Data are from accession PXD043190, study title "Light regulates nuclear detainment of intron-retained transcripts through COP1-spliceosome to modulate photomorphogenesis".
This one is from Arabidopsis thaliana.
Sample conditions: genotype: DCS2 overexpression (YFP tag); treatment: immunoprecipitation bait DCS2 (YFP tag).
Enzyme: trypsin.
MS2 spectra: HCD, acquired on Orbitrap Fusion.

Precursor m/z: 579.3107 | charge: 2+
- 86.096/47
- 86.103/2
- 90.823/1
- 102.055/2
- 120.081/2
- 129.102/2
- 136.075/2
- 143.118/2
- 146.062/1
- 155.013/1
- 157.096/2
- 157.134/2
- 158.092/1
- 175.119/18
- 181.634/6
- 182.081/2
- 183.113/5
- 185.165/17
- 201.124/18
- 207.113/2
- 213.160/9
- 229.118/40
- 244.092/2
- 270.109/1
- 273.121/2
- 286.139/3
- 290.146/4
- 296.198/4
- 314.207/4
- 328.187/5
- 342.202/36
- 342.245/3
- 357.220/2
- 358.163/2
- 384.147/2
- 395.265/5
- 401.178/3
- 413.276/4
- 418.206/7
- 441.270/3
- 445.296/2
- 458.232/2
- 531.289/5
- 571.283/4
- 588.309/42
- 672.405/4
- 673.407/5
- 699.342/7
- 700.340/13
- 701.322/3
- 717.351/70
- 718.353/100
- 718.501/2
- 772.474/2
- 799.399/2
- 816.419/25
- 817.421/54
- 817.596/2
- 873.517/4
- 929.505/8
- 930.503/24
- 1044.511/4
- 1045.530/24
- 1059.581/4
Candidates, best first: {"LDLVEGLQDR": "99%"}
Elemental formula: C49H84N14O18; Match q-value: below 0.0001
What each peak is: {"86.10": "immonium L/I", "102.06": "immonium E", "158.09": "y1-NH3", "175.12": "y1", "185.17": "int. LV-CO", "201.12": "a2", "213.16": "int. LV", "229.12": "b2", "244.09": "int. QD", "273.12": "y2-NH3", "286.14": "int. VEG", "290.15": "y2", "314.21": "a3", "328.19": "int. DLV", "342.20": "b3", "401.18": "y3-NH3", "413.28": "a4", "418.21": "y3", "441.27": "b4", "531.29": "y4", "571.28": "y5-NH3", "588.31": "y5", "699.34": "y6-H2O", "717.35": "y6", "799.40": "y7-NH3", "816.42": "y7", "929.51": "y8"}